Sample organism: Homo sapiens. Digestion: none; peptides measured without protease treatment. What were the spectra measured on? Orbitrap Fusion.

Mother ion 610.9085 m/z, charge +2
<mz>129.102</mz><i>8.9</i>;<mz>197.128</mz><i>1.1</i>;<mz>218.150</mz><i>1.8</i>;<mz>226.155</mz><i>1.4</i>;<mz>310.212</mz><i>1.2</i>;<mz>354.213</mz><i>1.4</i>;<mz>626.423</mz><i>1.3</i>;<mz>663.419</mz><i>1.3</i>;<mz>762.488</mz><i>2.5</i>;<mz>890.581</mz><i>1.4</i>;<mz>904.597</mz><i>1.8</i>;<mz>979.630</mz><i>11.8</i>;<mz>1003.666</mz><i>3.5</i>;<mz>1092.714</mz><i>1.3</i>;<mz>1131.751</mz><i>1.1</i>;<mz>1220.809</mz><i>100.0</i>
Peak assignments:
y2 +KA 218.150
y6 626.423
y9 +PKQ 979.630
y10 +L 1092.714
b8 904.597
b9 +V 1003.666
b10 +K 1131.751
precursor 1220.809
What it could be: {"KLPKQPVIVKA": "very strong"}
Mods: none
Calculated mass: 1219.8016 Da
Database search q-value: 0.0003
Taxon: Homo sapiens
Neutral mass: 1219.802 Da
Stretches of unproven order: P3-Q5, P6-I8